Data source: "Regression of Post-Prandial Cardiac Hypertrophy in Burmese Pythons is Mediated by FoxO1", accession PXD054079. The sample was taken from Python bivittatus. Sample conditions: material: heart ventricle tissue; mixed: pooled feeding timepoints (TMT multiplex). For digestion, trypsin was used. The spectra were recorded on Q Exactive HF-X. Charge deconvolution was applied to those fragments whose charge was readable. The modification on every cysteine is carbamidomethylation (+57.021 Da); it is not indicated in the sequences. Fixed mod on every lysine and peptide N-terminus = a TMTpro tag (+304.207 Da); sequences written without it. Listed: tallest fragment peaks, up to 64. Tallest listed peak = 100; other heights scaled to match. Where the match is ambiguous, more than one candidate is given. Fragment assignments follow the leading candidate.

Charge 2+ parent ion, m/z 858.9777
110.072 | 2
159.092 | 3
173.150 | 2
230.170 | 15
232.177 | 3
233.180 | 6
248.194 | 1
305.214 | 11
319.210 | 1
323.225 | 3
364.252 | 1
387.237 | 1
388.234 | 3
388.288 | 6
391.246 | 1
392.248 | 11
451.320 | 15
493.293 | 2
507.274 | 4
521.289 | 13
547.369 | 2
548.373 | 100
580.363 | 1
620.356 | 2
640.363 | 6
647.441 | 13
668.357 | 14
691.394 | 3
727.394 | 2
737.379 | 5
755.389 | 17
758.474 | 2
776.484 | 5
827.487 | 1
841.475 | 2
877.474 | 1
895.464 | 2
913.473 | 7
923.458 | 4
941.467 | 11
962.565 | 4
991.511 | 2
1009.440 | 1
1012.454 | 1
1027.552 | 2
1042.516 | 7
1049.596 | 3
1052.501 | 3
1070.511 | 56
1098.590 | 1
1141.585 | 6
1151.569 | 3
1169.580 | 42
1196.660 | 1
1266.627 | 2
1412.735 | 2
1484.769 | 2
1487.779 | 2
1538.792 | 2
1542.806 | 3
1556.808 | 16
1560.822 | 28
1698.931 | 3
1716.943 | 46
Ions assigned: 451.32 = y1 +K | 548.37 = y2 +P | 647.44 = y3 +V | 776.48 = y4 +E | 962.57 = y5 +W | 1049.60 = y6 +S | 1196.66 = y7 +F | 392.25 = b1 +S | 521.29 = b2 +E | 668.36 = b3 +F | 755.39 = b4 +S | 941.47 = b5 +W | 1070.51 = b6 +E | 1169.58 = b7 +V | 1266.63 = b8 +P | 758.47 = y4-18 | 737.38 = b4-18 | 923.46 = b5-18 | 1052.50 = b6-18 | 1151.57 = b7-18 | 364.25 = a1 | 493.29 = a2 | 640.36 = a3 | 727.39 = a4 | 913.47 = a5 | 1042.52 = a6 | 1141.59 = a7 | 1716.94 = precursor | 159.09 = Imm-W | 305.21 = intact tag
Best candidate: SEFSWEVPK
Chance of being right: 99%
Modifications: only the fixed ones | Calculated mass: 1715.9380 Da | Precursor error: +1.7 ppm | Bond coverage: 8 of 8 | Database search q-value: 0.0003 | Taxon: Python bivittatus | Residues whose order the peaks leave open: none